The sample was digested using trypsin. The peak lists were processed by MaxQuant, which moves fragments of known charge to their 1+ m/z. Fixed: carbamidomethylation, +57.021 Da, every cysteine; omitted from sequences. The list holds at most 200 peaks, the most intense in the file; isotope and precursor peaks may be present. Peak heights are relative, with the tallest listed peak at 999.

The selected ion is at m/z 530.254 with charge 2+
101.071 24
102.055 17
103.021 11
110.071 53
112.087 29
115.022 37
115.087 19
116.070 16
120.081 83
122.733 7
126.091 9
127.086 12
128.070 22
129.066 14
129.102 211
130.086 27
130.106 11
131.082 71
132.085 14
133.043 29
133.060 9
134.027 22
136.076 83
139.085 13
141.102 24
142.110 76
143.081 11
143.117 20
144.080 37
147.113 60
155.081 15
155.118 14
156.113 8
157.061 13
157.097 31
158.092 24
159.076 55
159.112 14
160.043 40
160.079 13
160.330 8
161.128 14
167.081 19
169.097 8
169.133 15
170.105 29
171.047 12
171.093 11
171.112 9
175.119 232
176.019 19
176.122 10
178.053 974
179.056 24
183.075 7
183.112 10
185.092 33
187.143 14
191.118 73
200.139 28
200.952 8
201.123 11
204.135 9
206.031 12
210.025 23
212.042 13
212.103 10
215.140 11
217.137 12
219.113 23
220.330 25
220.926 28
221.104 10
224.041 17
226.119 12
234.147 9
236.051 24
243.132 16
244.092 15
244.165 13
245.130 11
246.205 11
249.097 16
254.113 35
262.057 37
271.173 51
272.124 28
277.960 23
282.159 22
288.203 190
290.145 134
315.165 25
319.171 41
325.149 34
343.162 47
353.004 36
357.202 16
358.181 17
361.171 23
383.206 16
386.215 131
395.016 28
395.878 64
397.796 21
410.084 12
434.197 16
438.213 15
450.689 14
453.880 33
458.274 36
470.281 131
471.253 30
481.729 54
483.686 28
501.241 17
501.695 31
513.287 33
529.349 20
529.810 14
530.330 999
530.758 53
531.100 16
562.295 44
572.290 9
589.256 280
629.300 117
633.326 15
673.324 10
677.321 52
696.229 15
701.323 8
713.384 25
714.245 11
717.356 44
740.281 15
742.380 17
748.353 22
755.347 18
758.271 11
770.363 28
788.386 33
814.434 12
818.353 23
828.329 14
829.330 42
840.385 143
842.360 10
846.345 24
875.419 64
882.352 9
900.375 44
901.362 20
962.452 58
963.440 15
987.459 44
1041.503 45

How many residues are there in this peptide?
Residues: 10.

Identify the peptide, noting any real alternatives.
PSSAKPSDDR
Est. probability: 99%

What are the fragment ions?
y5 at 589.256, y1 at 175.119, y2 at 290.145, y8 at 875.419, y9 at 962.452, y9^2 at 481.729, b4 at 343.162, y6 at 717.356, b7-18^2 at 319.171, b3-18 at 254.113, b4-18 at 325.149, b2 at 185.092, y7 at 788.386, a2 at 157.097, b5 at 471.253, immonium R-17 at 112.087, b3 at 272.124, b8 at 770.363, a4 at 315.165, y1-17 at 158.092, b2-18 at 167.081, b9-18^2 at 434.197, y8^2 at 438.213, y1 iso1 at 176.122

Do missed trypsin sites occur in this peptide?
Zero.

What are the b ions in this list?
b2, b3, b4, b5 and b8.

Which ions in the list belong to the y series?
y1, y2, y5, y6, y7, y8 and y9.